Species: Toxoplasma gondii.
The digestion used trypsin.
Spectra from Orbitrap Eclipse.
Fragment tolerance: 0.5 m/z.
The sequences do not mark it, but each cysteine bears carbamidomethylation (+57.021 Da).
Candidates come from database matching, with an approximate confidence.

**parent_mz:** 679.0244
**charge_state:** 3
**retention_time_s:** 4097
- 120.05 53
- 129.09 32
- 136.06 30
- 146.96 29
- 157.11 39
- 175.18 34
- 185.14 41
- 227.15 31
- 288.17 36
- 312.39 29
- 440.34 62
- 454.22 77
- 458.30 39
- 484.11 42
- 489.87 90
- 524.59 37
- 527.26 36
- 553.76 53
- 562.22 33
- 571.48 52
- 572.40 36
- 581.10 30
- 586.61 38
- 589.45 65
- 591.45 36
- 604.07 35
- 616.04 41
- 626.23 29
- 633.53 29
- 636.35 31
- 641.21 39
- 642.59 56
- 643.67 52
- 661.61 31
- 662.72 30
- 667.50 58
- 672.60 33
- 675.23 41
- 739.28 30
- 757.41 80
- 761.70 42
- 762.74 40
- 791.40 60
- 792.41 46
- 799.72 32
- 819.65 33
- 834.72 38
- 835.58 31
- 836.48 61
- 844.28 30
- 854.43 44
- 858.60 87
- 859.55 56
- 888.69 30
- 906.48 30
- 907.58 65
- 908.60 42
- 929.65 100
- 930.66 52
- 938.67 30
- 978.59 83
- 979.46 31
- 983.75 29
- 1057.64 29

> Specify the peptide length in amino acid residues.
20 residues in total.

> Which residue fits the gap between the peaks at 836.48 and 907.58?
Difference 71.10, in line with alanine (A) (residue mass 71.04).

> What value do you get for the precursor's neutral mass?
The m/z less the proton mass (1.00728), all multiplied by 3, is 2034.051 Da.

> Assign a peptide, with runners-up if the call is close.
RPGESPPDAAQATDALGLLR [99%]

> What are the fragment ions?
mz,ion
175.18,y1
288.17,y2
440.34,b4
458.30,y4
489.87,b10(2+)
527.26,b5
571.48,y5
589.45,b12(2+)
642.59,y6
757.41,y7
836.48,b8
858.60,y8
859.55,y8 iso1
907.58,b9
908.60,b9 iso1
929.65,y9
930.66,y9 iso1
978.59,b10
979.46,b10 iso1
1057.64,y10

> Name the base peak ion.
The ion y9 accounts for m/z 929.65: the last 9 residues (ATDALGLLR), charge 1+.

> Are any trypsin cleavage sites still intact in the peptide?
None were missed.